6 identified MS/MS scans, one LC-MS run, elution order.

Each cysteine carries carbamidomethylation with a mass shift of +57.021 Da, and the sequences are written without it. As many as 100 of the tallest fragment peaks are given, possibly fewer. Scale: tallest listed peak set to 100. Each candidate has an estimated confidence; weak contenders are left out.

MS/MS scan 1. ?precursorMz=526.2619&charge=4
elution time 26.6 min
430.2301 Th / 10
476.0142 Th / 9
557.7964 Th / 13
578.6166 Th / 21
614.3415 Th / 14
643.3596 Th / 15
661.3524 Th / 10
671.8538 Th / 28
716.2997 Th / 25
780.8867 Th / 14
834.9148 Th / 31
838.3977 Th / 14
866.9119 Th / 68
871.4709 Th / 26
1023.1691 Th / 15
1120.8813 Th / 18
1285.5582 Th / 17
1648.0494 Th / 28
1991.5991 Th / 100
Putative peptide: VGNVGDAM(ox)DIDKEVGRPGEK (confidence 0.90)
PTMs: oxidation on M8 | Matched intensity: 49%
Marked peaks:
* 430.23 = y4
* 643.36 = y6
* 871.47 = y8
* 557.80 = y10++
* 614.34 = y11++
* 671.85 = y12++
* 780.89 = y14++
* 838.40 = y15++
* 866.91 = y16++
* 834.91 = y16-CH4SO++

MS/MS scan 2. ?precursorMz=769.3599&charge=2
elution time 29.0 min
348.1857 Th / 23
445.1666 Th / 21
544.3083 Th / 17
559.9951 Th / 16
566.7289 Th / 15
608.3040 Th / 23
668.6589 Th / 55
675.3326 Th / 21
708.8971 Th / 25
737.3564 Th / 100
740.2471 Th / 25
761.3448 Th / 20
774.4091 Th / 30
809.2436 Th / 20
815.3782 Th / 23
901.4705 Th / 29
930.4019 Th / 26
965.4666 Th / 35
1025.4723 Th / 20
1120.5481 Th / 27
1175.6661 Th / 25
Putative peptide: DAEEKLEDLM(ox)SNK (confidence 0.90)
PTMs: oxidation on M10 | Matched intensity: 45%
Marked peaks:
* 348.19 = y3
* 608.30 = y5
* 965.47 = y8
* 815.38 = b7
* 930.40 = b8
* 544.31 = y5-CH4SO
* 1025.47 = b9-H2O
* 737.36 = precursor-CH4SO++

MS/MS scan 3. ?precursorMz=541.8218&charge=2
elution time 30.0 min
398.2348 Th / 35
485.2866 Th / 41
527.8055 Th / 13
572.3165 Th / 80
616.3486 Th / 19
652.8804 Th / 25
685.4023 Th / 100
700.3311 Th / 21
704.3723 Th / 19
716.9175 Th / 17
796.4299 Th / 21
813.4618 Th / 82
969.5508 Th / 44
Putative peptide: IGVQLSPNVR (confidence 0.99)
PTMs: none | Matched intensity: 71%
Marked peaks:
* 485.29 = y4
* 572.32 = y5
* 685.40 = y6
* 813.46 = y7
* 969.55 = y9
* 796.43 = y7-NH3

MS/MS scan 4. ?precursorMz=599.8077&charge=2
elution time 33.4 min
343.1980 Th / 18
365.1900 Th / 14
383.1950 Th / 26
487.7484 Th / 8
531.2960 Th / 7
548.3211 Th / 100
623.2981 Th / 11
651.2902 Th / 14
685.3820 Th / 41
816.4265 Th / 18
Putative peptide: (pyro)-QLSAMHPIYR (confidence 0.90)
PTMs: cyclisation to pyroglutamate on the N-terminus | Matched intensity: 100%
Marked peaks:
* 548.32 = y4
* 685.38 = y5
* 343.20 = y5++
* 816.43 = y6
* 487.75 = y8++
* 383.20 = b4
* 651.29 = b6
* 531.30 = y4-NH3
* 365.19 = b4-H2O
* 623.30 = a6

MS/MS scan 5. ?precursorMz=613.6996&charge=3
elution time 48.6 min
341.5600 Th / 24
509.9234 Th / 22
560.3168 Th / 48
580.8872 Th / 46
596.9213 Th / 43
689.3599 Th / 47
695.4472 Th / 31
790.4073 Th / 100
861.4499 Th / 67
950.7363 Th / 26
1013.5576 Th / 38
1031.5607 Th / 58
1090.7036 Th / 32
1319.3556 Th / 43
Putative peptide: LNALVALIGIATEGNTIR (confidence 0.90)
PTMs: none | Matched intensity: 56%
Marked peaks:
* 560.32 = y5
* 689.36 = y6
* 790.41 = y7
* 861.45 = y8
* 1031.56 = y10
* 695.45 = b7

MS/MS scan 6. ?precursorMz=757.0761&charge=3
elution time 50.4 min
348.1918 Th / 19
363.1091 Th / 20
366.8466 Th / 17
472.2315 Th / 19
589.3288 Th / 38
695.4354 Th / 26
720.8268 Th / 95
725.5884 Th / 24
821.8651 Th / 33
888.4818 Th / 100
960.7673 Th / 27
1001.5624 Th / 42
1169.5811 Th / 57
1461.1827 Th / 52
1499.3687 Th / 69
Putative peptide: VLDSNVNQALDVLADILQNSK (confidence 0.90)
PTMs: none | Matched intensity: 40%
Marked peaks:
* 348.19 = y3
* 589.33 = y5
* 888.48 = y8
* 1001.56 = y9
* 1169.58 = b11

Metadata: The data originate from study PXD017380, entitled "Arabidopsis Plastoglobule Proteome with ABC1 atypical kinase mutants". Derived from Arabidopsis thaliana. Experimental condition: strain: Col-0; time: 2.5 weeks growth; medium: soil, 16 hour photoperiod. Enzymatic digestion was performed using trypsin. The measurements were made on Q Exactive.